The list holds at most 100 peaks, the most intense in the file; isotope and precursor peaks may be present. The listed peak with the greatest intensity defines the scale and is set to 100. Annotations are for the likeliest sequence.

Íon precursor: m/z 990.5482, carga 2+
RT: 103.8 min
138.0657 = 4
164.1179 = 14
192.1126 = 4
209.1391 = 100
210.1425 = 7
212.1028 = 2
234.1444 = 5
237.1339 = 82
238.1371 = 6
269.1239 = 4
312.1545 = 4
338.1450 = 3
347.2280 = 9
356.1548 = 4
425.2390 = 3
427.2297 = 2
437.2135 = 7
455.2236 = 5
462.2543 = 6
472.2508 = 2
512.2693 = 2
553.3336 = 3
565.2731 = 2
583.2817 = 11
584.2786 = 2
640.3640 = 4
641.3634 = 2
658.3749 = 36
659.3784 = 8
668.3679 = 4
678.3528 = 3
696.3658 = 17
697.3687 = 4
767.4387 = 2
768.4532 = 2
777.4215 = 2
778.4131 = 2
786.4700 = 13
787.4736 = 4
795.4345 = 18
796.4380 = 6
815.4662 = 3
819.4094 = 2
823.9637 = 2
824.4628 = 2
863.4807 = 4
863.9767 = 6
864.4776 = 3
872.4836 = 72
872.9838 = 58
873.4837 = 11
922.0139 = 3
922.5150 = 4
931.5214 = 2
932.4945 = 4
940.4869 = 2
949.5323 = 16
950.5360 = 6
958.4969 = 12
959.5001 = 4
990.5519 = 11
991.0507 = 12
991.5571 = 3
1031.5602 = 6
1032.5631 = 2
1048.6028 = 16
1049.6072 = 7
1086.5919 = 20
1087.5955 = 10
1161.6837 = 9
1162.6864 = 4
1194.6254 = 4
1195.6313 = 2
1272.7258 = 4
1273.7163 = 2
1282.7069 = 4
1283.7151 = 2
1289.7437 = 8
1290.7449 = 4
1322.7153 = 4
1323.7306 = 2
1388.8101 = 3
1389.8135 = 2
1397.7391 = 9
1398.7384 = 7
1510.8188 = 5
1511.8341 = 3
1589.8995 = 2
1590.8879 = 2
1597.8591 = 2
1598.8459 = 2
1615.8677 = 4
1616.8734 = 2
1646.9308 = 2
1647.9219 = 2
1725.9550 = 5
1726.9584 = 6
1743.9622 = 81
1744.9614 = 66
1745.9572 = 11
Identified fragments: 209.1391 [a2], 210.1425 [a2 iso1], 212.1028 [PGG internal], 234.1444 [y2], 237.1339 [b2], 238.1371 [b2 iso1], 269.1239 [PGGG internal], 312.1545 [PVD internal], 347.2280 [y3], 356.1548 [PGGGS internal], 425.2390 [PVDL internal], 455.2236 [PGGGSV internal], 462.2543 [y4], 512.2693 [PVDLS internal], 640.3640 [y6-H2O], 641.3634 [y6-H2O iso1], 658.3749 [y6], 659.3784 [y6 iso1], 768.4532 [y7-H2O], 786.4700 [y7], 787.4736 [y7 iso1], 819.4094 [b9], 823.9637 [y16++], 824.4628 [y16++ iso1], 863.4807 [y17-H2O++], 863.9767 [y17-NH3++], 864.4776 [y17-NH3++ iso1], 872.4836 [y17++], 872.9838 [y17++ iso1], 873.4837 [y17++ iso2], 922.0139 [y18++], 922.5150 [y18++ iso1], 931.5214 [y8-H2O], 932.4945 [b10], 949.5323 [y8], 950.5360 [y8 iso1], 990.5519 [p++], 991.0507 [p++ iso1], 991.5571 [p++ iso2], 1031.5602 [b11], 1032.5631 [b11 iso1], 1048.6028 [y9], 1049.6072 [y9 iso1], 1161.6837 [y10], 1162.6864 [y10 iso1], 1194.6254 [b12], 1195.6313 [b12 iso1], 1272.7258 [y11-NH3], 1289.7437 [y11], 1290.7449 [y11 iso1], 1322.7153 [b13], 1388.8101 [y12], 1389.8135 [y12 iso1], 1589.8995 [y15], 1615.8677 [b16-H2O], 1616.8734 [b16-H2O iso1], 1725.9550 [y17-H2O], 1726.9584 [y17-H2O iso1], 1743.9622 [y17], 1744.9614 [y17 iso1], 1745.9572 [y17 iso2]
Best candidate: HVPGGGSVQIVYKPVDLSK
Confidence: 99%
Other contenders: -
Modified residues: none | Formula: C90H146N24O26 | Theoretical neutral mass: 1979.0840 Da | Precursor mass error: -1.1 ppm | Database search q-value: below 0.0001 | Neutral mass: 1979.082 Da | Order not fixed by the main ion series: G5-S7, P14-V15, S18-K19

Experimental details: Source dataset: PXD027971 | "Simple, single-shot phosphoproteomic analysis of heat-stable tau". Species in the dataset: Macaca mulatta and Rattus norvegicus. Recorded for this sample: material: dorsolateral prefrontal cortex; time: 25.3 years of age; age group: aged; extract: heat-stable fraction, total lysate (unenriched). Digestion enzyme: trypsin. Instrument: Q Exactive.